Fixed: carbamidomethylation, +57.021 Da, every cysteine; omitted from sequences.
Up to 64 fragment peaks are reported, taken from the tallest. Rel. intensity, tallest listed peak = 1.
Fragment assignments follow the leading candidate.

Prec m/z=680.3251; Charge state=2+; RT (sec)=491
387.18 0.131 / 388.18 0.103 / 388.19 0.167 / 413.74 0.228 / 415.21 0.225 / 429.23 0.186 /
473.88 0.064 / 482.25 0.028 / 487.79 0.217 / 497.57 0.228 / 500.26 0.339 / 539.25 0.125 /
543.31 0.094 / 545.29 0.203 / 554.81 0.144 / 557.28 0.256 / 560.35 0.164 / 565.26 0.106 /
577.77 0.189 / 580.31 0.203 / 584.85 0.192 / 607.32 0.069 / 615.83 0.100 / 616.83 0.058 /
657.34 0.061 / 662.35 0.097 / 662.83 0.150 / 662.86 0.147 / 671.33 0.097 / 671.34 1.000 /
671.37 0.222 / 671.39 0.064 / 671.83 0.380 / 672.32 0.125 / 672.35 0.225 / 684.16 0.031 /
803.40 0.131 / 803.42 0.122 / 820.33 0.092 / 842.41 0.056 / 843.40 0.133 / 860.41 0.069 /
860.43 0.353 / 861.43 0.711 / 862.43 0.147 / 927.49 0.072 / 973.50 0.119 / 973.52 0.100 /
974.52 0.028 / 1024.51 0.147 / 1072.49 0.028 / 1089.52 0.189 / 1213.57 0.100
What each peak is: 560.35 (y4) | 803.40 (y6 +NE) | 860.43 (y7 +G) | 973.50 (y8 +L) | 580.31 (y10^2 +AD) | 615.83 (y11^2 +A) | 387.18 (b4) | 500.26 (b5 +L) | 557.28 (b6 +G) | 1213.57 (b11) | 842.41 (y7-18) | 843.40 (y7-17) | 482.25 (b5-18) | 539.25 (b6-18) | 543.31 (y4-17 or b10^2)
Sequences that fit:
1. EAADLGNEERKQ | 99%
Molecular formula: C54H90N18O23
Mass error: -5.1 ppm
Bonds covered: 7 of 11
Protein: Small acidic protein (SMAP, O00193)
Location: 28-39
Protein's organism: Homo sapiens
Specificity: one end was not made by the enzyme
Order not shown by the fragments: A3-D4, N7-E8, E9-K11

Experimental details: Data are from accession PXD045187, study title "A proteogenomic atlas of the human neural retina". Sample organism: Homo sapiens. Sample details: material: neural retina; clinical group: healthy (no visual impairment). The enzyme used for digestion was chymotrypsin. Acquisition was done on timsTOF Pro 2. Expect fragment mass errors of up to 0.5 m/z.